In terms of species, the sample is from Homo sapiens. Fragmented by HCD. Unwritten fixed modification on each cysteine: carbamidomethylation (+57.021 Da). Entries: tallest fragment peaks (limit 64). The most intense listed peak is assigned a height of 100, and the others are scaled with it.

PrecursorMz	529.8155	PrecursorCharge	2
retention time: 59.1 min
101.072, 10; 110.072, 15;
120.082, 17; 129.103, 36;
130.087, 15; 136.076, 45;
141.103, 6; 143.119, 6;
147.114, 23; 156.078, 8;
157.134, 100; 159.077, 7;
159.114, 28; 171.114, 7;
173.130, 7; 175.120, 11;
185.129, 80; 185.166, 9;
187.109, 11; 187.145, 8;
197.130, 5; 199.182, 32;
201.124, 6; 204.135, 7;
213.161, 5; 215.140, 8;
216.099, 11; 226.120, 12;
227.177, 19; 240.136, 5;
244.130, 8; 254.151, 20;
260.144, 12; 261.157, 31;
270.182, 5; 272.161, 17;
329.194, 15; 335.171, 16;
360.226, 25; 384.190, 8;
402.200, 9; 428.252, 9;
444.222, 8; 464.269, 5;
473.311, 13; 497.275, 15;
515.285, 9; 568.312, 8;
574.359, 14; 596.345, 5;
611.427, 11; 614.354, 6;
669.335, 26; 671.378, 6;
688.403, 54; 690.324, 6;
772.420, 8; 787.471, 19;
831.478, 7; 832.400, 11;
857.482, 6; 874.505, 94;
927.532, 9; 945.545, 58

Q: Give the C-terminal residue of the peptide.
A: K, that is, lysine.

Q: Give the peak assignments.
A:
147.114 → y(1)
261.157 → y(2)
360.226 → y(3)
473.311 → y(4)
574.359 → y(5)
688.403 → y(6)
787.471 → y(7)
874.505 → y(8)
945.545 → y(9)
185.129 → b(2)
272.161 → b(3)
129.103 → y(1)-18
130.087 → y(1)-17
244.130 → y(2)-17
671.378 → y(6)-17
857.482 → y(8)-17
927.532 → y(9)-18
464.269 → y(9)-18^2+
254.151 → b(3)-18
568.312 → b(6)-18
157.134 → a(2)
159.077 → internal-AS
159.114 → internal-SV-28
185.166 → internal-LV-28
187.109 → internal-SV
187.145 → internal-TL-28
197.130 → internal-TL-18
213.161 → internal-LV
215.140 → internal-TL
216.099 → internal-NT
402.200 → internal-SVNT
428.252 → internal-VNTL

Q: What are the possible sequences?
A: IASVNTLVNK
Confidence: almost certain

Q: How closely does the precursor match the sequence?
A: Calculated m/z 529.8139 implies an error of +3.1 ppm.

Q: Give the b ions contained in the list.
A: b2 and b3.